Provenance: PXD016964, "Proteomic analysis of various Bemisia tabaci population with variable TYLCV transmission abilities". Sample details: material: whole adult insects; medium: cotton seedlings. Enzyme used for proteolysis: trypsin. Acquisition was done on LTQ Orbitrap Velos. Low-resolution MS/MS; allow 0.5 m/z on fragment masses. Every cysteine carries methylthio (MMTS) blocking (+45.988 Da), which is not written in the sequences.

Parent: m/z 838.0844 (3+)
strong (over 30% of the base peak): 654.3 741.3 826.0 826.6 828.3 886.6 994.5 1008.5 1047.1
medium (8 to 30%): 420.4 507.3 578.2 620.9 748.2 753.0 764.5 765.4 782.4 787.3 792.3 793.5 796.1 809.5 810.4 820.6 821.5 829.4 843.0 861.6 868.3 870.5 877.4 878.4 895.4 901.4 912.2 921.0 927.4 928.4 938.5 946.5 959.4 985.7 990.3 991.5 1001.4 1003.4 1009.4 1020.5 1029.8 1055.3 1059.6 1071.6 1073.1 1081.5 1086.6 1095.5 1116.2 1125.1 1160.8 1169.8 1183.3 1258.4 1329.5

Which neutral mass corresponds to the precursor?
2511.231 Da, from (m/z − 1.00728) × 3.

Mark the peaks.
ion	m/z
y5	507.3
y6 +F	654.3
y7 +S	741.3
y8 +S	828.3
y9 +V	927.4
y10 +Q	1055.3
y14²⁺	753.0
y15²⁺ +L	809.5
y19²⁺	1071.6
b6	782.4
b7 +L	895.4
b8 +L	1008.5
b9 +S	1095.5
b10 +Y	1258.4
b11 +A	1329.5
b13²⁺ +QQ	793.5
b14²⁺ +V	843.0
b15²⁺ +S	886.6
b17²⁺ +SF	1003.4
b18²⁺ +S	1047.1
b21²⁺ +SSA	1169.8
b5-H2O	578.2
b16-H2O²⁺	921.0
b17-H2O²⁺	994.5
b20-H2O²⁺	1125.1
b7-H2O or b15-H2O²⁺	877.4
y8+i	829.4
y9+i	928.4
b8+i	1009.4

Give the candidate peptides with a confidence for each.
QELPQWLLSYAQQVSSFSSSAR - 0.99

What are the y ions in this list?
y5, y6, y7, y8, y9, y10, y14, y15 and y19.

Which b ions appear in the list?
b6, b7, b8, b9, b10, b11, b13, b14, b15, b17, b18 and b21.

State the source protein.
RNA helicase (BEMITA_LOCUS6294, A0A9P0A9V0), residues 608 to 629.